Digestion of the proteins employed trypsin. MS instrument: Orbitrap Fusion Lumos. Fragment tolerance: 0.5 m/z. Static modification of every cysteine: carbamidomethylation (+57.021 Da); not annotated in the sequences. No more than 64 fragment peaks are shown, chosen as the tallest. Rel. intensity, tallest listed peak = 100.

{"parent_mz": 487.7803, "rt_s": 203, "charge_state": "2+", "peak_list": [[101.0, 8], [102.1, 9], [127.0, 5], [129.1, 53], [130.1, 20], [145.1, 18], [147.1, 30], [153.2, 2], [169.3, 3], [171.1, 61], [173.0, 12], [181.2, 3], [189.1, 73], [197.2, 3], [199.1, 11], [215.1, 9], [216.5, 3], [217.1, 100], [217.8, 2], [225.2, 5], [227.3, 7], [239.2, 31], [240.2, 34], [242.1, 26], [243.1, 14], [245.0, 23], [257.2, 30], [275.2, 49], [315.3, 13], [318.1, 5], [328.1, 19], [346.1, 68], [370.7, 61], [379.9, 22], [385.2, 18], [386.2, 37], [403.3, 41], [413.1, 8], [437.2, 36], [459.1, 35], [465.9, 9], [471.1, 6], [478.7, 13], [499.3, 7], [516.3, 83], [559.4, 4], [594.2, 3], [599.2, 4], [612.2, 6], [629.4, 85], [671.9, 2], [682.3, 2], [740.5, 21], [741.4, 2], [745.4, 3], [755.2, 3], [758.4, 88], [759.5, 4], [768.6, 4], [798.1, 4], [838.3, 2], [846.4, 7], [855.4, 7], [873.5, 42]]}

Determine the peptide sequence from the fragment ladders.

At charge 2+, a precursor m/z of 487.7803 gives a neutral mass of 973.546 Da.

y ladder, read from the C-terminal end, beginning with water plus a proton (19.018):
y1 147.1: +128.1 = K/Q
y2 275.2: +128.1 = K/Q
y3 403.3: +128.1 = K/Q
y4 516.3: +113.0 = L/I
y5 629.4: +113.1 = L/I
y6 758.4: +129.0 = E
y7 873.5: +115.1 = D
Taking the last y ion from MH+ leaves 101.1 = T

Stepping through the b ions from the N-terminus, beginning from a proton (1.007):
b2 217.1: +216.1 = possibly D + T, or E + S (order not shown)
b3 346.1: +129.0 = E
b4 459.1: +113.0 = L/I

TDELIQKK is the matched peptide, and its calculated mass is 973.544 Da. The steps do not tell L from I or K from Q, so the letters chosen there are not shown by the ladders.

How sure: 0.99
Fragment matches: 217.1 (b2); 758.4 (y6); 629.4 (y5); 516.3 (y4); 189.1 (a2); 346.1 (b3); 129.1 (y1-18); 275.2 (y2); 873.5 (y7); 403.3 (y3); 386.2 (y3-17); 437.2 (y7^2+); 459.1 (b4); 147.1 (y1); 257.2 (y2-18); 379.9 (y6^2+); 740.5 (y6-18); 328.1 (b3-18); 385.2 (y3-18); 478.7 (p-18^2+); 315.3 (y5^2+); 199.1 (b2-18); 855.4 (y7-18); 499.3 (y4-17); 318.1 (a3); 759.5 (y6 13C); 682.3 (b6-18)